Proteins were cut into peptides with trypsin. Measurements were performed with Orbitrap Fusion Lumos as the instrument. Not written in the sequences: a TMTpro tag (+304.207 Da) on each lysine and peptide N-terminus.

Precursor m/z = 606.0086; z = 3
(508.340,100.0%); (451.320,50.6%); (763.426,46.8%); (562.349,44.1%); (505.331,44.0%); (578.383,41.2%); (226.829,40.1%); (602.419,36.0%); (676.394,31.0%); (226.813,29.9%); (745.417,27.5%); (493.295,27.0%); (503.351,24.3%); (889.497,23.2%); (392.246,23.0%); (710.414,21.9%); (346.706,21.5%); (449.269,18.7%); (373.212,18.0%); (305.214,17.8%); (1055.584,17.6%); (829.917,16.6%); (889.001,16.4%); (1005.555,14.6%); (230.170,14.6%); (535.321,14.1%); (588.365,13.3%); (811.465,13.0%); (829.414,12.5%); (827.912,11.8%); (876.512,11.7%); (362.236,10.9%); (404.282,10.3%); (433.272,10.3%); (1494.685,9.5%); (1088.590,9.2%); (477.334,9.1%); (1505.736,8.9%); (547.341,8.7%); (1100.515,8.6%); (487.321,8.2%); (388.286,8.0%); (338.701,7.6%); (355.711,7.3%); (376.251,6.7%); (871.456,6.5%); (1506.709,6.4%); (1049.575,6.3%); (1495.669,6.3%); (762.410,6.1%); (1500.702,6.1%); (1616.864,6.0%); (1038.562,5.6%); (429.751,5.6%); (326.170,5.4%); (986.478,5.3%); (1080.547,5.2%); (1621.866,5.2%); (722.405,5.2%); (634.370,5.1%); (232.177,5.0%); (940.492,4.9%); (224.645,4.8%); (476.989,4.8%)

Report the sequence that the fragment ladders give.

The neutral mass of the precursor (m/z 606.0086, 3+) is 1815.004 Da.

For the y series, read from the C-terminus and start from water plus a proton (19.018):
y1 451.320: +432.302 = K(+304.21)
y2 508.340: +57.020 = G
y ion 710.414: +202.074 = possibly A + M, or C + V, or D + S
y ion 811.465: +101.051 = T
Step from the final y ion to the whole peptide (MH+): 1004.55 = a stretch of undetermined residues

The b ladder begins at 1.007 (a proton) and is read from the N-terminus:
b1 362.236: +361.229 = G with the terminal +304.21
b2 449.269: +87.033 = S
b3 562.349: +113.080 = L/I
b4 676.394: +114.045 = N
b5 763.426: +87.032 = S
b6 876.512: +113.086 = L/I
b7 1005.555: +129.043 = E

What the steps support is GSLNSLET[gap 202.074]GK; they leave the rest open. L is written for L/I.

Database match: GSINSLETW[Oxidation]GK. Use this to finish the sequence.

202.074 Da is W[Oxidation], whose residues add up to 202.074.
The whole peptide comes to 1815.002 Da, against 1815.004 measured.

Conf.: 0.90
Matched peaks:
m/z 451.320: y1
m/z 508.340: y2
m/z 710.414: y3
m/z 355.711: y3^2
m/z 811.465: y4
m/z 362.236: b1
m/z 449.269: b2
m/z 562.349: b3
m/z 676.394: b4
m/z 763.426: b5
m/z 876.512: b6
m/z 1005.555: b7
m/z 745.417: b5-H2O
m/z 1088.590: b8-H2O
m/z 305.214: tag ion